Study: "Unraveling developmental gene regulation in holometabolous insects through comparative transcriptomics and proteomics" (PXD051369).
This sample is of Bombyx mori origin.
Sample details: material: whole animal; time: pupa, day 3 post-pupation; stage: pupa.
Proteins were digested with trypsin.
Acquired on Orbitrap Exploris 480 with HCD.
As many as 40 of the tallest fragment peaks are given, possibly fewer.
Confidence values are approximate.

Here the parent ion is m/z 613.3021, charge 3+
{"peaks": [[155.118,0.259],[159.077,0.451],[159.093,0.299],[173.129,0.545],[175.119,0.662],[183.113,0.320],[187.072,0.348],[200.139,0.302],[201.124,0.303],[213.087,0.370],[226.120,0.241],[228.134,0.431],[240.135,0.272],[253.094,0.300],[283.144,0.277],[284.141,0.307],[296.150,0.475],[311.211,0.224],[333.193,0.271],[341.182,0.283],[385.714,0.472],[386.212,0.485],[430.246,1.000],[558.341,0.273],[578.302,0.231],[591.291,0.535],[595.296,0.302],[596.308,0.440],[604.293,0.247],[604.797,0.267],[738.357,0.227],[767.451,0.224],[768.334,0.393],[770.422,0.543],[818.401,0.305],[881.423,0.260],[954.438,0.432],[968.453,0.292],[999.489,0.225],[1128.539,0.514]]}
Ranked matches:
- (+26)-VGGVHDFTDNPDKPWK	80%
- something else	20%
Neutral mass: 1836.884 Da
Matched peaks:
430.246: y(3)
770.422: y(6)
591.291: b(6)
296.150: b(6)++
385.714: y(6)++
954.438: b(9)
183.113: b(2)
159.093: imm W
341.182: PDK internal
558.341: y(4)
240.135: b(3)
333.193: y(2)
155.118: a(2)
738.357: b(7)
999.489: y(8)